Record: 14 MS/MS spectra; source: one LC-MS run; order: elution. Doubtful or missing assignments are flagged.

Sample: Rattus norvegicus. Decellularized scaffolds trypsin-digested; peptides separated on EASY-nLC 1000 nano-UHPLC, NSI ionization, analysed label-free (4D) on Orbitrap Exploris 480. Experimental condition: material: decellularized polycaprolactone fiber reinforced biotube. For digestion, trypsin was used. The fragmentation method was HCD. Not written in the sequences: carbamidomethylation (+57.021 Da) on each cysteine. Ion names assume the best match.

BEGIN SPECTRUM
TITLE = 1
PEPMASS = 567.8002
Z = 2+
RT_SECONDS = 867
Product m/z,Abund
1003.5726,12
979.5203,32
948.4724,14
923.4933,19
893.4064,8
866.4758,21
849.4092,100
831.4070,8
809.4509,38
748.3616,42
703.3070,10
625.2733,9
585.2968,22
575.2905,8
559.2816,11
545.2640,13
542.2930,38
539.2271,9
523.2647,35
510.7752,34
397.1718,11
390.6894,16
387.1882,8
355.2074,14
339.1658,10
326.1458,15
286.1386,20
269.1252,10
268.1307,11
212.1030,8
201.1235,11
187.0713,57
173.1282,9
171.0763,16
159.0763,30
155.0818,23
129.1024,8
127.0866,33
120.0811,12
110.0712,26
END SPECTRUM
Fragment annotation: y6 542.2930, y9 +PGL 809.4509, y10 +G 866.4758, y11 +G 923.4933, y12(2+) +P 510.7752, b3 +GGP 212.1030, b4 +G 269.1252, b5 +G 326.1458, y1-H2O 129.1024, b8-H2O 575.2905, parent-NH3(2+) 559.2816, int P(ox)GP 268.1307, int P(ox)GPA 339.1658
Candidate: GGPGGPGLP(ox)GPAGK - 0.35

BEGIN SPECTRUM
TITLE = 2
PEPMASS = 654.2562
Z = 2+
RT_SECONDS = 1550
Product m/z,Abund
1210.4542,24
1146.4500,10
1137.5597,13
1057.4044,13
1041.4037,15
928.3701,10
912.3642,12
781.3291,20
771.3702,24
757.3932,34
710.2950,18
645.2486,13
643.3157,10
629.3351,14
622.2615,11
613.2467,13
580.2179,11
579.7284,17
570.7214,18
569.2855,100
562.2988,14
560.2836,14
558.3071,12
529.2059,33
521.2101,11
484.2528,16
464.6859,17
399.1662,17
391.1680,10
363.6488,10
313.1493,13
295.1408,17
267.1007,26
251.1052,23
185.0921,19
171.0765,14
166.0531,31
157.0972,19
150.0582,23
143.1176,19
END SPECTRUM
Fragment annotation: y1 +M 150.0582, y2 +T 251.1052, y10 1210.4542, b2 +PS 185.0921, b3 +Q 313.1493, b6 +MEH 710.2950, b7 +A 781.3291, b7(2+) 391.1680, b8 +M(ox) 928.3701, b8(2+) 464.6859, b9 +E 1057.4044, b9(2+) 529.2059, b10(2+) +T 579.7284, y5-H2O 580.2179, y10-CH4SO 1146.4500, b3-H2O 295.1408, b10-H2O(2+) 570.7214, a2 157.0972, parent-CH4SO(2+) 622.2615, parent-H2O(2+) 645.2486
Candidate: PSQMEHAM(ox)ETM - 0.95
Chemical formula: C51H82N14O20S3
Monoisotopic mass: 1306.4992 Da
Mass error: -1.0 ppm
Source protein: Protein S100-A10 (S100a10, P05943)

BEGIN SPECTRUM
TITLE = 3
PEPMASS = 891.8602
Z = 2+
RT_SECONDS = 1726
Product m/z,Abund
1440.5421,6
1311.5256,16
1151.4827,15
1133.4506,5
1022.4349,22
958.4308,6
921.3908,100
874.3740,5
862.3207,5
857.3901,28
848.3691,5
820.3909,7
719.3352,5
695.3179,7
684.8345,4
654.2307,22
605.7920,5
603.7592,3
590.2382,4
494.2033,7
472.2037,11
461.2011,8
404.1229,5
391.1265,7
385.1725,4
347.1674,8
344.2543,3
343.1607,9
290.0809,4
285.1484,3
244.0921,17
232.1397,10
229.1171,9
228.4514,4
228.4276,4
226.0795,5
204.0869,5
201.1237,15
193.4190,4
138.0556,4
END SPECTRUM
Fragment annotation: y2 +GR 232.1397, y3 +N(deam) 347.1674, y4 +M(ox) 494.2033, y5 +C 654.2307, y8 +PGI 921.3908, y8(2+) 461.2011, y9 +T 1022.4349, y10 +E 1151.4827, y11 +C 1311.5256, y12 +E 1440.5421, b2 +DI 229.1171, b3 +N 343.1607, b4 +E 472.2037, b7 +CET 862.3207, y5-CH4SO 590.2382, y8-CH4SO 857.3901, a2 201.1237, int NE 244.0921, int EC 290.0809, int ETPG 385.1725, int CET 391.1265, int NEC 404.1229
Candidate: DINECETPGICM(ox)N(deam)GR - 0.98
Chemical formula: C68H111N21O29S3
Monoisotopic mass: 1781.7019 Da
Mass error: +2.2 ppm
Source protein: Fibrillin-1 (Fbn1, A6HPX0)

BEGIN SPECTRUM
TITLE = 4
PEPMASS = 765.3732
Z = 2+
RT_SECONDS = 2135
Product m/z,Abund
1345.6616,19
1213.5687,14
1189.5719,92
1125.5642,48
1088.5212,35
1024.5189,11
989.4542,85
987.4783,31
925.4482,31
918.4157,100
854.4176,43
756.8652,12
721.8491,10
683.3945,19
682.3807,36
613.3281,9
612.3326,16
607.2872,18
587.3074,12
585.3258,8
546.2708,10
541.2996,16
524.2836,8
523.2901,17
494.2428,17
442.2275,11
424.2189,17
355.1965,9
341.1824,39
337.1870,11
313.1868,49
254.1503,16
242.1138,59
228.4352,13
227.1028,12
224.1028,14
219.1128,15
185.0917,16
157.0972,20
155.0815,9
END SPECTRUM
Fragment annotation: y7 918.4157, y8 +A 989.4542, y9 +V 1088.5212, y10 +T 1189.5719, y12 +GV 1345.6616, b2 +SP 185.0917, b3 +G 242.1138, b4 +V 341.1824, b5 +T 442.2275, b6 +V 541.2996, b7 +A 612.3326, y7-CH4SO 854.4176, y9-CH4SO 1024.5189, y10-CH4SO 1125.5642, b3-H2O 224.1028, b5-H2O 424.2189, b6-H2O 523.2901, a2 157.0972, a4 313.1868, parent-NH3(2+) 756.8652, int PG 155.0815, int PE 227.1028, int PGV 254.1503, int PGVT 355.1965
Candidate: SPGVTVAPEM(ox)CPIR - 0.70; else SPGVTVAPEMCP(ox)IR - 0.15; else SPGVTVAP(ox)EMCPIR - 0.15
Source protein: Fibrillin-1 (Fbn1, A6HPX0)

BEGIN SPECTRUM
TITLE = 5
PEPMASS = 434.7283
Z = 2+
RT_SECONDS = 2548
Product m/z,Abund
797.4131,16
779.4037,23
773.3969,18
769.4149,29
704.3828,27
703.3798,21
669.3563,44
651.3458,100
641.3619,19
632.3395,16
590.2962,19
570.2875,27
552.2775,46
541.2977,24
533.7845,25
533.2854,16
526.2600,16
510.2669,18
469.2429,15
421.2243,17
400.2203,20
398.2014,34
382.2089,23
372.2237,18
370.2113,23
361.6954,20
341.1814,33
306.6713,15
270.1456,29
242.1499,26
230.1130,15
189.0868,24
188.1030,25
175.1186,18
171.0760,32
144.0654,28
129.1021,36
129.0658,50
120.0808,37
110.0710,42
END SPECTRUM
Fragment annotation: no ion series assigned
Candidate: none found

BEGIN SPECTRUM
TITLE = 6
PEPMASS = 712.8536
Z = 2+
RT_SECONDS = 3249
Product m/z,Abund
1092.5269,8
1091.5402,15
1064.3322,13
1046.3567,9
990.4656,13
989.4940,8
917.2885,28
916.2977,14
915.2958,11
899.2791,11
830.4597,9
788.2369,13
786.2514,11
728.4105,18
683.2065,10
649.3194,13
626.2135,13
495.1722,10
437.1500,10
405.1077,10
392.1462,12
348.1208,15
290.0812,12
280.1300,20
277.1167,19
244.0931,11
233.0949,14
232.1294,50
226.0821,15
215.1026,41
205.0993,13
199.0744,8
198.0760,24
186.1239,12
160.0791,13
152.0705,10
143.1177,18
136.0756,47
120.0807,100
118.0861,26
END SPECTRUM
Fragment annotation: y6 728.4105, y8 +CT 989.4940, b10 1091.5402, a2 143.1177, immonium Y 136.0756
Candidate: GIYTCTPQGIWK as its M+1 isotope - 0.40

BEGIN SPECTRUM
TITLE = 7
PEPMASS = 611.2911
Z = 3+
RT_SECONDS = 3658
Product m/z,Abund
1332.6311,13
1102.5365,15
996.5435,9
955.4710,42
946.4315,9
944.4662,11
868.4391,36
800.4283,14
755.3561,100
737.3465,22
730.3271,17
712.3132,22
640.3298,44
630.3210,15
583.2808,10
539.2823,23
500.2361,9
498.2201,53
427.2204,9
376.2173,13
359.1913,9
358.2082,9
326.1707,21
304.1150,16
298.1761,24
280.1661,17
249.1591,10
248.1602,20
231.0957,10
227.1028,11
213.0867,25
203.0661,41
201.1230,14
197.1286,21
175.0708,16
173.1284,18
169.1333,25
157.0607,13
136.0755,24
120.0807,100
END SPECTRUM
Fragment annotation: y2 +TK 248.1602, y3 +Q 376.2173, y4 +Y 539.2823, y5 +T 640.3298, y6 +D 755.3561, y7 +L 868.4391, y8 +S 955.4710, y9 +F 1102.5365, y11 +TE 1332.6311, b2 +SD 203.0661, b3 +T 304.1150, b5 +PV 500.2361, b7 +TE 730.3271, y3-H2O 358.2082, y3-NH3 359.1913, y6-H2O 737.3465, b7-H2O 712.3132, a2 175.0708, int PV-CO 169.1333, int VT-CO 173.1284, int PV 197.1286, int VT 201.1230, int TE-H2O 213.0867, int TE 231.0957, int TPV-H2O 280.1661, int TPV 298.1761, int PVTE 427.2204, immonium F 120.0807, immonium Y 136.0755
Candidate: SDTPVTEFSLDTYQTK - 0.99
Chemical formula: C80H122N18O31
Monoisotopic mass: 1830.8523 Da
Mass error: -0.5 ppm

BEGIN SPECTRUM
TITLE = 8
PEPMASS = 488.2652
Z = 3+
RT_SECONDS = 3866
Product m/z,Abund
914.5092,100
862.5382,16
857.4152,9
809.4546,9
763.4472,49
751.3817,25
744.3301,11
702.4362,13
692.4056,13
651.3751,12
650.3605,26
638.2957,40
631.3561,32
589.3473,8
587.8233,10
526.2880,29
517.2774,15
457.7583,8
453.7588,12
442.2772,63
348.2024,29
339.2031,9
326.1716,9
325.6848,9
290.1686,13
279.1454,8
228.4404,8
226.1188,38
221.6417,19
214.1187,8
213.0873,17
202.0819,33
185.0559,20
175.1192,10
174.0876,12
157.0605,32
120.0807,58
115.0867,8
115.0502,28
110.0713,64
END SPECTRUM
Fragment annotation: y1 +R 175.1192, y4 +PGL 442.2772, y4(2+) 221.6417, y5 +F 589.3473, y6 +I 702.4362, y8 +PD 914.5092, y8(2+) 457.7583, y9(2+) +H 526.2880, y11(2+) +PL 631.3561, b2 +SN 202.0819, y9-H2O(2+) 517.2774, b2-NH3 185.0559, b7-NH3 744.3301, b8-NH3 857.4152, a2 174.0876, int PD 213.0873, int PDI 326.1716, int PLH 348.2024, immonium H 110.0713, immonium F 120.0807
Candidate: SNPLHPDIFPGLR - 0.99
Chemical formula: C67H103N19O18
Monoisotopic mass: 1461.7728 Da
Mass error: +0.6 ppm
Source protein: Sphingosine-1-phosphate lyase 1 (Sgpl1, Q8CHN6)

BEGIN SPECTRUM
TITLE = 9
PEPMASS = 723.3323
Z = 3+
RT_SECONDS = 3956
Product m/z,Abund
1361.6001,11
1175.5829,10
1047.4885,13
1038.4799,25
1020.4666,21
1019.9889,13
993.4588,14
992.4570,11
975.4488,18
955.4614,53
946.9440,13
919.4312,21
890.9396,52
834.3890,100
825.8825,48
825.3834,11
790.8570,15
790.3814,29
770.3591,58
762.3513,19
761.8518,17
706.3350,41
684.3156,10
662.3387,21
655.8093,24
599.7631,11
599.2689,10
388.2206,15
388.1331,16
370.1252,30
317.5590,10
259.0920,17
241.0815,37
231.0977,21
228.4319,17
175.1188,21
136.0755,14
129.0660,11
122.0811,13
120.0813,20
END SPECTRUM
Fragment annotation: no ion series assigned
Candidate: no peptide assigned

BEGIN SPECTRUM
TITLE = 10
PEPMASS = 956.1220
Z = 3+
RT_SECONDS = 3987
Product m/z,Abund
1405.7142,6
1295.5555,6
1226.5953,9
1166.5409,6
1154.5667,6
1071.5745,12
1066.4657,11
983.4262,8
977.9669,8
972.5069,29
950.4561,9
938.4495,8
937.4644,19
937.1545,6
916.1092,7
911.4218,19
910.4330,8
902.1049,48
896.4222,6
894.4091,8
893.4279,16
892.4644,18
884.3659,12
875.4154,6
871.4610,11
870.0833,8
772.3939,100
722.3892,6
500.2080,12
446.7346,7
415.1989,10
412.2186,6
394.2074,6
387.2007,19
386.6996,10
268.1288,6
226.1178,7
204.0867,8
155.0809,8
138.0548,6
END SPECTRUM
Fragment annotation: y7 772.3939, y7(2+) 386.6996, y8 +V 871.4610, y9 +T 972.5069, y10 +V 1071.5745, y18(2+) 977.9669, b5 500.2080, b9 911.4218, int PG 155.0809, int QP 226.1178, int PQSV 412.2186, y7(2+) 13C 387.2007
Candidate: DAQGQPQSVPIEGDENEVTVPGLESNR as its M+1 isotope - 0.60

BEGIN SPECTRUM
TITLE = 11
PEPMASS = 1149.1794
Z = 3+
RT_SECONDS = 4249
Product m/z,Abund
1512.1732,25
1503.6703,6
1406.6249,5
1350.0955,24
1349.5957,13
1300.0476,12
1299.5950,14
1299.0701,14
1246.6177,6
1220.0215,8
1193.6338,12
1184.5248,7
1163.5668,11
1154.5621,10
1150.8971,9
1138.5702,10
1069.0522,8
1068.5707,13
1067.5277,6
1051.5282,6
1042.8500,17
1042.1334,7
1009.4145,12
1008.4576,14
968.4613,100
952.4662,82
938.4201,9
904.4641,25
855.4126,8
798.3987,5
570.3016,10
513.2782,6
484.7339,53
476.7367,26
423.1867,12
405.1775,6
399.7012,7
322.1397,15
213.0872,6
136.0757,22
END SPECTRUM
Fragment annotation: y7 938.4201, y9 +PK 1163.5668, y19(2+) 1184.5248, y20(2+) +A 1220.0215, y22(2+) +GT 1299.0701, y23(2+) +T 1349.5957, y26(2+) +PDI 1512.1732, y27(3+) +T 1042.1334, b3 +TGY 322.1397, b4 +T 423.1867, y26-NH3(2+) 1503.6703, b4-H2O 405.1775, immonium Y 136.0757, y23(2+) 13C 1350.0955
Candidate: TGYTPDITGTACVDLN(deam)ECNQAPKPCNFICK - 0.40; else TGYTPDITGTACVDLNECN(deam)QAPKPCNFICK - 0.40

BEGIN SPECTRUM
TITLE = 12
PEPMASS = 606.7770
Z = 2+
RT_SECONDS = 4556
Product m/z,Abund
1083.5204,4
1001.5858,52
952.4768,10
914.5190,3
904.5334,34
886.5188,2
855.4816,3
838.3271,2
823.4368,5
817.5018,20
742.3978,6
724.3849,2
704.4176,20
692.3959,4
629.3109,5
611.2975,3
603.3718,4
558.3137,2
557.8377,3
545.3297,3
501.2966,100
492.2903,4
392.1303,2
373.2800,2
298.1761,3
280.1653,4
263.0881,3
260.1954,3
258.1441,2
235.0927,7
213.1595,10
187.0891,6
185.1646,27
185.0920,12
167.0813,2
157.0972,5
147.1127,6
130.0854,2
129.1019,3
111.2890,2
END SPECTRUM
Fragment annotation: no ion series assigned
Candidate: no reliable match

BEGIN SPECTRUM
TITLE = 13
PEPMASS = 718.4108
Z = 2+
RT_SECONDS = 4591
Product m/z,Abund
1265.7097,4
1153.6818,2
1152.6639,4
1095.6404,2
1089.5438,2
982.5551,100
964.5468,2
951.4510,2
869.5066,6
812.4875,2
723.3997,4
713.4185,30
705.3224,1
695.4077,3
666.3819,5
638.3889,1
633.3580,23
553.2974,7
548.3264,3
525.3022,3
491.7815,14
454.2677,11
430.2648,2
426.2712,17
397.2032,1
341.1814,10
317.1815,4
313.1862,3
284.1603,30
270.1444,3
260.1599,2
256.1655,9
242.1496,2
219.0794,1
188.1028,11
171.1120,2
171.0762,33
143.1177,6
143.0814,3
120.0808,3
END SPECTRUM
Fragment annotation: y2 +P(ox)K 260.1599, y3 +G 317.1815, y4 +L 430.2648, y7 +P(ox)GL 713.4185, y8 +V 812.4875, y9 +G 869.5066, y10 +P(ox) 982.5551, y10(2+) 491.7815, y11 +L 1095.6404, y11(2+) 548.3264, y12 +G 1152.6639, y13 +P(ox) 1265.7097, y13(2+) 633.3580, b2 +GL 171.1120, b3 +P(ox) 284.1603, b4 +G 341.1814, b5 +L 454.2677, b8 +P(ox)GV 723.3997, y2-H2O 242.1496, a2 143.1177, a3 256.1655, a4 313.1862, a5 426.2712, a8 695.4077, int P(ox)G-CO 143.0814, int P(ox)G 171.0762, int P(ox)GV 270.1444, int P(ox)GLP(ox)GV 553.2974
Candidate: GLP(ox)GLP(ox)GVP(ox)GLLGP(ox)K - 0.75

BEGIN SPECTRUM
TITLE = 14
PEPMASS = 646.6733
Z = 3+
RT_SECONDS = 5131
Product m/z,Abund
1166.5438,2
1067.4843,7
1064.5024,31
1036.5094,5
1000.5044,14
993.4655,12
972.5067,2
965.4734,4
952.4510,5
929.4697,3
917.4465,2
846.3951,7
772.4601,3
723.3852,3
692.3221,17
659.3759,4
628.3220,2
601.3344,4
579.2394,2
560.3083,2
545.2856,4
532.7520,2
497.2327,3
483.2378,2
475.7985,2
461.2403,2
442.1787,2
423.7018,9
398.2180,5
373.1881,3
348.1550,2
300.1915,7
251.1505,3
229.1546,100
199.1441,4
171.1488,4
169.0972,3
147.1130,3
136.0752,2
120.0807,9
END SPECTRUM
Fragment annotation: y1 +K 147.1130, y6 723.3852, y9 +GGD 952.4510, y10 +N(deam) 1067.4843, y11 +V 1166.5438, b2 +VV 199.1441, b6 659.3759, b7 +L 772.4601, a2 171.1488, immonium F 120.0807, immonium Y 136.0752
Candidate: VVLPSYLVN(deam)GGDGFQMIK - 0.75